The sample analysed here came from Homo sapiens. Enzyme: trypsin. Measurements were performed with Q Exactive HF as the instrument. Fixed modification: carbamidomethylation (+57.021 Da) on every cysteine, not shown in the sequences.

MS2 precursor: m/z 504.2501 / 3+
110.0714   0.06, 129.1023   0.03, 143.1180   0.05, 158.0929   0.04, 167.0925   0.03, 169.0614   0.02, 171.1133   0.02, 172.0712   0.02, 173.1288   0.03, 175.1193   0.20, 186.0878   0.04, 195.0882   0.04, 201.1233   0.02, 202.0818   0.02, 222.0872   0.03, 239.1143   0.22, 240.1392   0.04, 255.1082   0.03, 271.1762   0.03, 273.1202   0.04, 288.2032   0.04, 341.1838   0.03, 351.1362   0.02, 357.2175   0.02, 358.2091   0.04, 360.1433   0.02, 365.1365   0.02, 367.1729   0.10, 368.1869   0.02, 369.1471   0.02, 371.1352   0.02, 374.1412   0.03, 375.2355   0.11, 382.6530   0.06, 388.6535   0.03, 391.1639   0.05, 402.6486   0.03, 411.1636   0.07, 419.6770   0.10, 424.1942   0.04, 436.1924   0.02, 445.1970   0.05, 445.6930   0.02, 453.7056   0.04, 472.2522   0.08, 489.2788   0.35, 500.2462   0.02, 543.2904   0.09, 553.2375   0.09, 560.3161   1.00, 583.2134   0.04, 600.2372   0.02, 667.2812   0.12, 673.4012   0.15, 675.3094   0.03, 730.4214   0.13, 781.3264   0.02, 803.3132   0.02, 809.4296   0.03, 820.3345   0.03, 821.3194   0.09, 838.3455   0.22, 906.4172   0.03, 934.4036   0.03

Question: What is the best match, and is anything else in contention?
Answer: THQGENNGLANSIR, very high, 99%

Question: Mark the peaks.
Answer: 110.0714: immonium H, 143.1180: int(GL-CO), 158.0929: y1-NH3, 171.1133: int(GL), 172.0712: int(NG), 173.1288: int(SI-CO), 175.1193: y1, 186.0878: int(QG), 201.1233: int(SI), 202.0818: int(NS), 239.1143: b2, 255.1082: int(ANS-H2O), 271.1762: y2-NH3, 273.1202: int(ANS), 288.2032: y2, 358.2091: y3-NH3, 367.1729: b3, 375.2355: y3, 382.6530: b7-NH3 2+, 391.1639: b7 2+, 411.1636: b8-NH3 2+, 419.6770: b8 2+, 424.1942: b4, 472.2522: y4-NH3, 489.2788: y4, 543.2904: y5-NH3, 553.2375: b5, 560.3161: y5, 667.2812: b6, 673.4012: y6, 730.4214: y7, 781.3264: b7, 820.3345: b8-H2O, 821.3194: b8-NH3, 838.3455: b8, 934.4036: b9-NH3

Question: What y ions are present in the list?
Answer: y1, y2, y3, y4, y5, y6 and y7.